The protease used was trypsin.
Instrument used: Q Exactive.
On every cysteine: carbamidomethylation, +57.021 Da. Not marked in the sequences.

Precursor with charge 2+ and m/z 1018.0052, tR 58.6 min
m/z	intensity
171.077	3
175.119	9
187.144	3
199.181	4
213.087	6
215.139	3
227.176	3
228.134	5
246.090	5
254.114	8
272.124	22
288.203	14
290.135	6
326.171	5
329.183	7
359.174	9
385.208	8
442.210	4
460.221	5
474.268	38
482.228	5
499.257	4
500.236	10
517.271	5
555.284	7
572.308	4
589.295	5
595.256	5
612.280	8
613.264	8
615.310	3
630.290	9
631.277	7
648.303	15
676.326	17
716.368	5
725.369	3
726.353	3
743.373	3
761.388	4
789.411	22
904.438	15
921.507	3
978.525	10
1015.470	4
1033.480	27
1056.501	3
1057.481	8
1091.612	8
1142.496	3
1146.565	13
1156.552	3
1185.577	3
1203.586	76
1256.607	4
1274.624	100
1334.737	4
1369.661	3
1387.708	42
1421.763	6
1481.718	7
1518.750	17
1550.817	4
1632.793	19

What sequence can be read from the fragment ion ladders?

A precursor at m/z 1018.0052 with charge 2+ means a neutral mass of 2033.996 Da.

y fragments, read from the C-terminus, starting with one water and one proton (19.018):
y1 175.119: +156.101 = R
y2 288.203: +113.084 = L/I
y(n) 474.268: +186.065 = a gap that may be W, or A + D, or E + G (this step gives no order)
y(n) 589.295: +115.027 = D
y(n) 676.326: +87.031 = S
y(n) 789.411: +113.085 = L/I
y(n) 904.438: +115.027 = D
y(n) 1033.480: +129.042 = E
y(n) 1146.565: +113.085 = L/I
y(n) 1203.586: +57.021 = G
y(n) 1274.624: +71.038 = A
y(n) 1387.708: +113.084 = L/I
y(n) 1518.750: +131.042 = M
y(n) 1632.793: +114.043 = N
From the final y ion to the full peptide (MH+): 402.21 = an open gap

The b-ion series, read from the N-terminus, with a start of 1.007 (one proton):
b(n) 290.135: +289.128 = an open gap
b(n) 648.303: +358.168 = an open gap
b(n) 761.388: +113.085 = L/I

b 290.135 plus y 1632.793 differs from the neutral mass plus two protons by 113.08 = L/I

Partial sequence: [289.128 Da]LNMLAGLEDLSD[186.065 Da]LR. Each L may be isoleucine.

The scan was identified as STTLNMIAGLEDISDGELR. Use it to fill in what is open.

STT accounts for the 289.128 gap (calc. 289.127).
GE accounts for the 186.065 gap (calc. 186.064).
The whole peptide comes to 2033.994 Da, against 2033.996 measured.

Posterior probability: 99%
Ion assignments:
171.08,b(2)-H2O
175.12,y(1)
187.14,internal-TL-CO
215.14,internal-TL
228.13,internal-LN
246.09,internal-NM
272.12,b(3)-H2O
288.20,y(2)
290.14,b(3)
329.18,internal-TLN
359.17,internal-LNM
385.21,b(4)-H2O
460.22,internal-TLNM
474.27,y(4)
499.26,b(5)-H2O
500.24,b(5)-NH3
589.30,y(5)
630.29,b(6)-H2O
631.28,b(6)-NH3
648.30,b(6)
676.33,y(6)
743.37,b(7)-H2O
761.39,b(7)
789.41,y(7)
904.44,y(8)
1015.47,y(9)-H2O
1033.48,y(9)
1146.57,y(10)
1185.58,y(11)-H2O
1203.59,y(11)
1256.61,y(12)-H2O
1274.62,y(12)
1387.71,y(13)
1518.75,y(14)
1632.79,y(15)
Likely also present: LDTGVESGSVIGGAFDSLLAK [z=2] - y(9) 921.51, y(10) 978.53, y(11) 1091.61, y(14) 1334.74, y(15) 1421.76, y(16) 1550.82